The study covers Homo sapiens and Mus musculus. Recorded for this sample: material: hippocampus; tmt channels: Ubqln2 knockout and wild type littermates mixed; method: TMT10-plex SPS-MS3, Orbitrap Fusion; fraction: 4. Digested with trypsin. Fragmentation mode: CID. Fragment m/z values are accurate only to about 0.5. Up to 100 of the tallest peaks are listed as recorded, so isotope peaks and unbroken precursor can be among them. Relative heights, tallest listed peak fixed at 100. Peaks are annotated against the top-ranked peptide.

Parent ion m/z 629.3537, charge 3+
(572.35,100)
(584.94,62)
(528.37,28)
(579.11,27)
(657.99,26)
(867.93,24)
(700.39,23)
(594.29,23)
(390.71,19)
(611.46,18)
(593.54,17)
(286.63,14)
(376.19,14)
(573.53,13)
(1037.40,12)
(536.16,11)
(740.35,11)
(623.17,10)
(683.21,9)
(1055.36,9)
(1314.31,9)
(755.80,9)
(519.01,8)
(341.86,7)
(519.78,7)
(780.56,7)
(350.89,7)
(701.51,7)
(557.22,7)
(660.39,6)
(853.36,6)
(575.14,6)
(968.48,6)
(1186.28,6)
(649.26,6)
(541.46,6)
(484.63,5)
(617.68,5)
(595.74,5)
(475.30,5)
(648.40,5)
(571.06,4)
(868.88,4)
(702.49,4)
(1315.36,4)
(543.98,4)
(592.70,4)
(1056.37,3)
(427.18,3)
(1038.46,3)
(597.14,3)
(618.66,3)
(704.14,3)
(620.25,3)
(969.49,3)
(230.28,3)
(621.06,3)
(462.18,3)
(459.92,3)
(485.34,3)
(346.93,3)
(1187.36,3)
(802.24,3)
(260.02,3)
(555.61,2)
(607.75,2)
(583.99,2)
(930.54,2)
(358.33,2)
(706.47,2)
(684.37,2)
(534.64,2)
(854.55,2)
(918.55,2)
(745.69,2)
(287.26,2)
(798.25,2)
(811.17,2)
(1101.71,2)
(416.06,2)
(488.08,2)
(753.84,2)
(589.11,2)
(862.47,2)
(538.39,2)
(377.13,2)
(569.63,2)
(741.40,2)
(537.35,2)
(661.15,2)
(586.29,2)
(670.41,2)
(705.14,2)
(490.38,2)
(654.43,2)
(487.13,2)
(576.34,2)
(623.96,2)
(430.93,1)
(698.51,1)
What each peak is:
376.19 → y1 +K[TMT6plex]
475.30 → y2 +V
572.35 → y3 +P
286.63 → y3++
700.39 → y4 +Q
918.55 → y6 +SM
740.35 → b6
853.36 → b7 +L
968.48 → b8 +N[Deamidated]
1055.36 → b9 +S
528.37 → b9++
593.54 → b10++ +M
657.99 → b11++ +Q
706.47 → b12++ +P
755.80 → b13++ +V
1037.40 → b9-H2O
584.94 → b10-H2O++
377.13 → y1 isotope
573.53 → y3 isotope
701.51 → y4 isotope
741.40 → b6 isotope
854.55 → b7 isotope
969.49 → b8 isotope
1056.37 → b9 isotope
Possible identities:
1) [TMT6plex]-GPAGVELN[Deamidated]SMQPVK[TMT6plex] (confidence 98%)
PTMs: a TMT 6/10/11-plex tag on the N-terminus, deamidation on N8 and a TMT 6/10/11-plex tag on K14
Formula: C77[13C]8H142N18[15N]2O25S
Error: +0.4 ppm
Bonds covered: 8 of 13
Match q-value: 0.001
Source protein: Solute carrier family 2, facilitated glucose transporter member 3 (Slc2a3, P32037)